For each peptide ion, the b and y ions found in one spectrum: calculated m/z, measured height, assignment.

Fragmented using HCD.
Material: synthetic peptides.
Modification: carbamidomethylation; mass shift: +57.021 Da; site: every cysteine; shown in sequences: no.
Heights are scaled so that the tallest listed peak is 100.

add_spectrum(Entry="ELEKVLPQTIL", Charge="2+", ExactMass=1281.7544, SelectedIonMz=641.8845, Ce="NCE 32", data={132.102: (8, "y1+"), 243.134: (22, "b2+"), 245.186: (40, "y2+"), 372.177: (11, "b3+"), 469.271: (11, "b8++"), 500.271: (11, "b4+"), 519.795: (21, "b9++"), 571.345: (41, "y5+"), 599.340: (44, "b5+"), 684.429: (15, "y6+"), 712.424: (100, "b6+"), 809.477: (7, "b7+"), 937.535: (32, "b8+"), 1038.583: (51, "b9+")})

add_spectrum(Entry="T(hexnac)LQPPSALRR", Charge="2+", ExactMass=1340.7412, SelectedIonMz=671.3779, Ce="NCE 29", data={175.119: (26, "y1+"), 398.743: (100, "y7++"), 462.772: (34, "y8++"), 699.426: (7, "y6+"), 796.479: (75, "y7+"), 924.537: (8, "y8+"), 1167.637: (11, "b9+")})

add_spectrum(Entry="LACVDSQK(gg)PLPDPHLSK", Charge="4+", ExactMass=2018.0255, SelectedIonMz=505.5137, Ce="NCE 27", data={147.113: (10, "y1+"), 185.128: (19, "b2+"), 234.145: (11, "y2+"), 242.648: (4, "y4++"), 291.174: (100, "y5++"), 335.191: (3, "y9+++"), 345.159: (15, "b3+"), 347.229: (7, "y3+"), 397.214: (25, "y7++"), 415.903: (2, "y10+++"), 444.228: (4, "b4+"), 453.756: (3, "y8++"), 458.589: (1, "y11+++"), 484.288: (5, "y4+"), 487.600: (4, "y12+++"), 502.282: (16, "y9++"), 508.745: (6, "b8++"), 557.271: (4, "b9++"), 558.965: (2, "y14+++"), 559.254: (7, "b5+"), 581.341: (41, "y5+"), 612.309: (17, "y15+++"), 613.814: (4, "b10++"), 623.351: (8, "y10++"), 635.988: (5, "y16+++"), 662.340: (7, "b11++"), 696.367: (4, "y6+"), 719.853: (2, "b12++"), 730.896: (4, "y12++"), 774.345: (5, "b7+"), 788.410: (8, "y13++"), 793.420: (62, "y7+"), 837.944: (6, "y14++"), 906.504: (4, "y8+"), 1003.557: (16, "y9+"), 1016.483: (5, "b8+"), 1226.620: (2, "b10+")})

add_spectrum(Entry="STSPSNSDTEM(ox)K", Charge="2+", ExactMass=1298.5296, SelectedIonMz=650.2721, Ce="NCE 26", data={147.113: (2, "y1+"), 189.087: (9, "b2+"), 276.119: (3, "b3+"), 294.148: (5, "y2+"), 423.191: (2, "y3+"), 512.716: (100, "y9++"), 524.238: (10, "y4+"), 556.232: (86, "y10++"), 606.756: (1, "y11++"), 639.265: (4, "y5+"), 726.297: (9, "y6+"), 840.340: (7, "y7+"), 927.372: (13, "y8+"), 1006.396: (3, "b10+"), 1024.425: (53, "y9+"), 1111.457: (20, "y10+")})

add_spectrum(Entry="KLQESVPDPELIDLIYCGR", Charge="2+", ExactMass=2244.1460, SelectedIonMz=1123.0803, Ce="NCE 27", data={370.245: (1, "b3+"), 392.171: (1, "y3+"), 499.287: (2, "b4+"), 555.234: (3, "y4+"), 586.320: (2, "b5+"), 685.388: (20, "b6+"), 781.403: (5, "y6+"), 896.429: (2, "y7+"), 897.468: (13, "b8+"), 1122.598: (29, "y9+"), 1123.563: (100, "b10+"), 1348.693: (10, "y11+"), 1560.773: (6, "y13+")})

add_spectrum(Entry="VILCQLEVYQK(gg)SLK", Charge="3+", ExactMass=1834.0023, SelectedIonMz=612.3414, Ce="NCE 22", data={147.113: (2, "y1+"), 213.160: (22, "b2+"), 326.244: (3, "b3+"), 347.229: (3, "y3+"), 440.748: (4, "y6++"), 490.282: (3, "y7++"), 554.803: (1, "y8++"), 589.367: (4, "y4+"), 611.346: (1, "y9++"), 614.333: (2, "b5+"), 675.375: (2, "y10++"), 717.425: (5, "y5+"), 727.417: (2, "b6+"), 755.390: (19, "y11++"), 811.932: (100, "y12++"), 856.460: (6, "b7+"), 868.474: (10, "y13++"), 880.489: (10, "y6+"), 955.528: (3, "b8+"), 979.557: (5, "y7+"), 1108.600: (3, "y8+"), 1221.684: (1, "y9+"), 1349.742: (1, "y10+")})

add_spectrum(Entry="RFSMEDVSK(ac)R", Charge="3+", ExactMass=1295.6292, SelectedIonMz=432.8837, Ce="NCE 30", data={175.119: (18, "y1+"), 216.632: (4, "y3++"), 266.166: (3, "y4++"), 304.177: (7, "b2+"), 345.224: (11, "y2+"), 391.209: (25, "b3+"), 432.257: (100, "y3+"), 522.249: (35, "b4+"), 531.325: (25, "y4+"), 646.352: (28, "y5+"), 651.292: (16, "b5+"), 766.319: (58, "b6+"), 775.394: (6, "y6+")})

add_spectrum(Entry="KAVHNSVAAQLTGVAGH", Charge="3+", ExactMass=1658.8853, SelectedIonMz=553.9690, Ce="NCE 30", data={156.077: (100, "y1+"), 200.139: (2, "b2+"), 213.098: (25, "y2+"), 271.140: (11, "y6++"), 275.658: (3, "b5++"), 284.135: (31, "y3+"), 299.208: (3, "b3+"), 319.174: (19, "b6++"), 327.682: (2, "y7++"), 368.709: (14, "b7++"), 383.204: (13, "y4+"), 404.227: (40, "b8++"), 436.267: (5, "b4+"), 439.746: (29, "b9++"), 440.225: (50, "y5+"), 503.775: (54, "b10++"), 541.273: (68, "y6+"), 550.310: (3, "b5+"), 560.317: (16, "b11++"), 610.841: (5, "b12++"), 637.342: (9, "b6+"), 654.357: (39, "y7+"), 681.350: (2, "y14++"), 736.410: (14, "b7+"), 766.402: (8, "y16++"), 782.416: (7, "y8+"), 807.447: (17, "b8+"), 853.453: (9, "y9+"), 878.484: (24, "b9+"), 924.490: (8, "y10+"), 1006.543: (15, "b10+")})

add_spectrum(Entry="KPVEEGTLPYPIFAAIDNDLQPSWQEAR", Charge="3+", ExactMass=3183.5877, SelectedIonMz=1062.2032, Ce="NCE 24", data={175.119: (3, "y1+"), 246.156: (4, "y2+"), 375.199: (8, "y3+"), 437.214: (3, "y7++"), 503.257: (10, "y4+"), 606.319: (4, "b11++"), 689.337: (5, "y5+"), 736.395: (4, "b13++"), 771.914: (9, "b14++"), 776.369: (3, "y6+"), 807.432: (14, "b15++"), 854.462: (18, "b8+"), 863.974: (4, "b16++"), 873.421: (100, "y7+"), 921.488: (3, "b17++"), 978.509: (9, "b18++"), 1001.480: (18, "y8+"), 1036.023: (10, "b19++"), 1092.565: (5, "b20++"), 1114.564: (22, "y9+"), 1156.594: (13, "b21++"), 1229.591: (4, "y10+"), 1324.715: (6, "b12+"), 1341.676: (3, "b24++"), 1343.634: (3, "y11+"), 1458.661: (15, "y12+"), 1542.820: (4, "b14+"), 1571.745: (5, "y13+"), 1613.857: (4, "b15+"), 1642.782: (3, "y14+")})

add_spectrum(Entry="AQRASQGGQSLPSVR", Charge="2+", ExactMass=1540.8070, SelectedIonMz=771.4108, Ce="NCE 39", data={175.119: (100, "y1+"), 200.103: (38, "b2+"), 274.187: (10, "y2+"), 356.204: (26, "b3+"), 361.219: (7, "y3+"), 427.241: (6, "b4+"), 442.720: (8, "b9++"), 458.272: (77, "y4+"), 486.236: (6, "b10++"), 514.273: (4, "b5+"), 571.356: (12, "y5+"), 642.332: (13, "b6+"), 658.388: (18, "y6+"), 671.863: (8, "y13++"), 699.353: (7, "b7+"), 756.375: (22, "b8+"), 786.447: (7, "y7+"), 843.468: (14, "y8+"), 884.433: (11, "b9+"), 900.490: (41, "y9+"), 971.465: (37, "b10+"), 1028.548: (18, "y10+"), 1084.549: (35, "b11+"), 1115.580: (39, "y11+"), 1186.617: (41, "y12+"), 1268.634: (7, "b13+"), 1367.703: (4, "b14+")})